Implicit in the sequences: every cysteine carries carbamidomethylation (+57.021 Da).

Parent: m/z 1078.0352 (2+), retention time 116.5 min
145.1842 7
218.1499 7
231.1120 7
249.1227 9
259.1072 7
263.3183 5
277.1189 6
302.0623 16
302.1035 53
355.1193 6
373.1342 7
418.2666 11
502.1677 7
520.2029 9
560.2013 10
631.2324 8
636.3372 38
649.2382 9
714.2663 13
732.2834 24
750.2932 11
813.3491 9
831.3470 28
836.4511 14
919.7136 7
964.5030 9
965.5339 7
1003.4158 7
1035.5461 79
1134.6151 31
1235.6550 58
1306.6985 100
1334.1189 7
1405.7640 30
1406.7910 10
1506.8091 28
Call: EFEDGATVATVAQSISMSLAK
Match confidence: very strong
Mass error: +2.0 ppm
Protein: Threonine--tRNA ligase (thrS, A0A3Q8C9X4)
Peak identities:
218.1499,y2
249.1227,a2
259.1072,b2-H2O
277.1189,b2
373.1342,EDGA internal
418.2666,y4
560.2013,b5-H2O
631.2324,b6-H2O
636.3372,y6
649.2382,b6
732.2834,b7-H2O
750.2932,b7
831.3470,b8-H2O
836.4511,y8
964.5030,y9
1035.5461,y10
1134.6151,y11
1235.6550,y12
1306.6985,y13
1405.7640,y14
1506.8091,y15

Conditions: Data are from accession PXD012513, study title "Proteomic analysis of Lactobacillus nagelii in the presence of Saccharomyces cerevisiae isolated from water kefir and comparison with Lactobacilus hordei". Cleavage enzyme: trypsin. Spectra were acquired by HCD fragmentation; the instrument was Q Exactive HF.